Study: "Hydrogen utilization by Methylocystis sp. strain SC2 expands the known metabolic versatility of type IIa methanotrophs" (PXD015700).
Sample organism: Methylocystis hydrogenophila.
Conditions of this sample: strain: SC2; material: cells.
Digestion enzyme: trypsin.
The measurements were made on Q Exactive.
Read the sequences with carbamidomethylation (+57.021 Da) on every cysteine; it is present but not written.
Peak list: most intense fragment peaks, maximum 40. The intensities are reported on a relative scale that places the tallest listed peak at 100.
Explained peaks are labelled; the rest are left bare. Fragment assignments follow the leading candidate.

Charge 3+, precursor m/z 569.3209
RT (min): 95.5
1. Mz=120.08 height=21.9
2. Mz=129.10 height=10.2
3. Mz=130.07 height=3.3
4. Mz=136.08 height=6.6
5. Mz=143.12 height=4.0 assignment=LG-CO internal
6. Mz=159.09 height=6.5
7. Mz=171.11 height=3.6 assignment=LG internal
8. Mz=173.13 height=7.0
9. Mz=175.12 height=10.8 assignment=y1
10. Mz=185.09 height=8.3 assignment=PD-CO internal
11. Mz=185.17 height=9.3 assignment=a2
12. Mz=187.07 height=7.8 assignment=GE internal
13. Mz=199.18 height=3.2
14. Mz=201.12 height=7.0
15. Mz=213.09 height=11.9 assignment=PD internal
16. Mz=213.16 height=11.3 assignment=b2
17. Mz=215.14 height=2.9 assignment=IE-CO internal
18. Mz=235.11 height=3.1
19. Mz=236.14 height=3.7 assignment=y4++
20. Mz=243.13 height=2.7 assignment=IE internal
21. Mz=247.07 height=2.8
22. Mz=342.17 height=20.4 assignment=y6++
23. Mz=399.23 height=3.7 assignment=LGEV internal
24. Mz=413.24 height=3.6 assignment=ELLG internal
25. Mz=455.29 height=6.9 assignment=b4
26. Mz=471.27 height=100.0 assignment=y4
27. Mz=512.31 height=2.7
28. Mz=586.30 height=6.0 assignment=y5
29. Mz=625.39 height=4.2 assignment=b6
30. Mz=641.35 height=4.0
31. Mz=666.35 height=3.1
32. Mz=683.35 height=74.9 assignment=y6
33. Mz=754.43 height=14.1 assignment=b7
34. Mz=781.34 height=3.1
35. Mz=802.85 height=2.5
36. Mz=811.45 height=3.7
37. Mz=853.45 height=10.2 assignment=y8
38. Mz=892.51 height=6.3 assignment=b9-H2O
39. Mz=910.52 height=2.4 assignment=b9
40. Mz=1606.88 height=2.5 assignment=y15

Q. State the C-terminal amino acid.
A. Arginine (R).

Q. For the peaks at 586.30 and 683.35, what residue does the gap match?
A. Peak-to-peak difference 97.05; matches proline (P), residue mass 97.05.

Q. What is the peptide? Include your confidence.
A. VIELLGEVGIPDPQAR
Estimated confidence: 99%

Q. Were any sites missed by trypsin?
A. None were missed.